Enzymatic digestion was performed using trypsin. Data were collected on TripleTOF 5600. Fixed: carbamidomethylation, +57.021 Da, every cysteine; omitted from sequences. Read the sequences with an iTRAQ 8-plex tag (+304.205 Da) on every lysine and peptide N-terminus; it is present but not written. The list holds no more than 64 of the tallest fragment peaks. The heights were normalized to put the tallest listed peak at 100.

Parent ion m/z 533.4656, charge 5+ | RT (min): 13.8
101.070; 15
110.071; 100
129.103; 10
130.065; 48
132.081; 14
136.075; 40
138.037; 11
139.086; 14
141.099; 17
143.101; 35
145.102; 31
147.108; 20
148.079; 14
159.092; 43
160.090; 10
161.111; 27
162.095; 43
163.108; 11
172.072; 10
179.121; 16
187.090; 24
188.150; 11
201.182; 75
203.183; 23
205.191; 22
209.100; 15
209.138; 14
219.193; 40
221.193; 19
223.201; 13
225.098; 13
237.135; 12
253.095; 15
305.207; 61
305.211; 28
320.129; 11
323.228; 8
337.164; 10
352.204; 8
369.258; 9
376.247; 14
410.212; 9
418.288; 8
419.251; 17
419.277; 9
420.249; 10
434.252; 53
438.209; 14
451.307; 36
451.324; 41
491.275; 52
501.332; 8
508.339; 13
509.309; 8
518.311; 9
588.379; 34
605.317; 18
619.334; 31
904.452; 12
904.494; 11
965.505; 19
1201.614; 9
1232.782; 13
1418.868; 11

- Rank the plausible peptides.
  - EGNQNEWTQAHVFDDHK, probability 99%

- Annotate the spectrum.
  101.070 imm Q; 110.071 imm H; 159.092 imm W; 305.211 tag ion; 352.204 y3²⁺; 434.252 b1; 438.209 internal-TQAH; 451.324 y1; 491.275 b2; 588.379 y2; 605.317 b3; 965.505 y5; 1201.614 y7